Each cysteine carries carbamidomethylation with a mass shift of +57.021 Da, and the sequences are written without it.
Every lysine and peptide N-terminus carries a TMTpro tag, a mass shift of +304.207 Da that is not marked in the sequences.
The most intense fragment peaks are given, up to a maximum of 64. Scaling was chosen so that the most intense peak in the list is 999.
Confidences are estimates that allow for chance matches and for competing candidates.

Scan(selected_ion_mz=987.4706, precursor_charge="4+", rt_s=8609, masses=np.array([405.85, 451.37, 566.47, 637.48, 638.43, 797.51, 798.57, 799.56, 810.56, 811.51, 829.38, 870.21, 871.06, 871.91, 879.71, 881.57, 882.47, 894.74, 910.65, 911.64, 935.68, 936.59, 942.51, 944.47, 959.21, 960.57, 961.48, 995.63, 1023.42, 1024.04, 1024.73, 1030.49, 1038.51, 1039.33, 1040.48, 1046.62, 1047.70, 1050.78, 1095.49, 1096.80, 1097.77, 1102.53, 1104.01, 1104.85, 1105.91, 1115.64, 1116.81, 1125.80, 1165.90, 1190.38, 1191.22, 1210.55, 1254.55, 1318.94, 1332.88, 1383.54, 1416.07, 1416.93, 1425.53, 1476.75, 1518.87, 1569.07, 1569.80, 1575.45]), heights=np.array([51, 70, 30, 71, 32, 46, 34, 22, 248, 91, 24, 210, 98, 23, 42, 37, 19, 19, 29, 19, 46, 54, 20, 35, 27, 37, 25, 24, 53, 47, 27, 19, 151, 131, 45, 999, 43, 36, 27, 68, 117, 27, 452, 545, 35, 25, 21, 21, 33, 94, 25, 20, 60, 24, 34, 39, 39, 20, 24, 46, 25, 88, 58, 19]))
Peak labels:
* 451.37 = y1 +K
* 566.47 = y2 +D
* 810.56 = y4 +PF
* 405.85 = y4²⁺
* 881.57 = y5 +A
* 995.63 = y6 +N
* 1024.04 = b15²⁺
* 1097.77 = b16²⁺ +F
* 1190.38 = b18²⁺ +GE
* 1254.55 = b19²⁺ +Q
* 1476.75 = b23²⁺
* 1569.07 = b25²⁺ +NA
* 811.51 = y4 13C
* 882.47 = y5 13C
Peptide: MTSAFIDHFGFN[Deamidated]DEEFGEQEESVNAPFDK, probability 0.70 / MTSAFIDHFGFNDEEFGEQEESVNAPFDK selected as M+1, probability 0.10 / MTSAFIDHFGFNDEEFGEQ[Deamidated]EESVNAPFDK, probability 0.05 / other, probability 0.15
Protein: Serine/threonine-protein phosphatase 6 regulatory subunit 1 (PPP6R1, Q9UPN7)
Position in protein: 561-589
Measured neutral mass: 3945.853 Da

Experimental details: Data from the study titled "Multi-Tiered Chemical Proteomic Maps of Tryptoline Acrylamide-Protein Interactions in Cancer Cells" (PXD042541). Sample organism: Homo sapiens. Recorded for this sample: strain: Ramos; material: cells. Protease used: trypsin. Frag. method: CID. Expect fragment mass errors of up to 0.5 m/z.